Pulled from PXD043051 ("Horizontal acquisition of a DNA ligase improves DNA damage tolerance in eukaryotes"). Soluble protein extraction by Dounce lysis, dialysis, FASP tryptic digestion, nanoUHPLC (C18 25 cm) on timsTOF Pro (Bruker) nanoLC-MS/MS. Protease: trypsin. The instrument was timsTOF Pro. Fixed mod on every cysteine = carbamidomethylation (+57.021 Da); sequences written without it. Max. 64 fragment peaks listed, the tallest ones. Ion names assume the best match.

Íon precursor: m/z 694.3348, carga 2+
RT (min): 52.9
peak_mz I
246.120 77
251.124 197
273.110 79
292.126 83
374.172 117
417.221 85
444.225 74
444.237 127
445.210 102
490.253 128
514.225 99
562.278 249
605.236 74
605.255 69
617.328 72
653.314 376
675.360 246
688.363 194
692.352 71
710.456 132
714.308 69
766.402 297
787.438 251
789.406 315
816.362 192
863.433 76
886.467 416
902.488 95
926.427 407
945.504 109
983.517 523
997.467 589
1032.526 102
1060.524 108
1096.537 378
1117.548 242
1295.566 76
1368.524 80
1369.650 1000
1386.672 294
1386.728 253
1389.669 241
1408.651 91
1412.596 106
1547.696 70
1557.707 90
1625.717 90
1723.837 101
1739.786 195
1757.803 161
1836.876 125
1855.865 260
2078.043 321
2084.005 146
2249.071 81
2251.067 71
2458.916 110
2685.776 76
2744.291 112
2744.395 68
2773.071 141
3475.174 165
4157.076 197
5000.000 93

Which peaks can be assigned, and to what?
y4 490.253, y5 653.314, y6 766.402, y7 926.427, y8 997.467, y9 1096.537, b2 292.126, b3-17 374.172, b4-18 444.225, b4-17 445.210, b5-17 605.236

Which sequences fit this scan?
QYVACIYDDLK, probability 99%

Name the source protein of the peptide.
Uncharacterized protein (BJG266_LOCUS37788, A0A816BTZ3, Adineta steineri), residues 104 to 114; the same sequence is also encoded elsewhere (other genes: 1).

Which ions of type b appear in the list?
b2.

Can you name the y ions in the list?
y4, y5, y6, y7, y8 and y9.

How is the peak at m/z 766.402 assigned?
m/z 766.402 is identified as y6, representing the last 6 residues (IYDDLK), charge 1+.